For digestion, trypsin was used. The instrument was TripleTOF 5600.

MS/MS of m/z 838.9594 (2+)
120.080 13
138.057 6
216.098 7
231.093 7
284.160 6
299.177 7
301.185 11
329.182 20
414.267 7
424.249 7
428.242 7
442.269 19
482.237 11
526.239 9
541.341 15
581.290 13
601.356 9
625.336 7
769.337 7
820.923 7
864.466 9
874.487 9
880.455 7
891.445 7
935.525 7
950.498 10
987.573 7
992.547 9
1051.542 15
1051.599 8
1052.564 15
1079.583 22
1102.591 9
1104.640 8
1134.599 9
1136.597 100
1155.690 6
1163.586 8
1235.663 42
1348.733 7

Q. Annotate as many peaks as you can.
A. 120.080: Imm-F | 216.098: b3 | 329.182: b4 | 424.249: b5-18 | 442.269: b5 | 541.341: b6 | 581.290: y4 | 864.466: y7 | 935.525: y8 | 992.547: y9 | 1079.583: y10 | 1136.597: y11 | 1235.663: y12 | 1348.733: y13

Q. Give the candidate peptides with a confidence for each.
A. TGGLLVGSGAGLLVFC[Carbamidomethyl]R
Certainty: 99%

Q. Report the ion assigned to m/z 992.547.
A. At m/z 992.547 the ion is y9, which denotes the last 9 residues (GAGLLVFCR), charge 1+.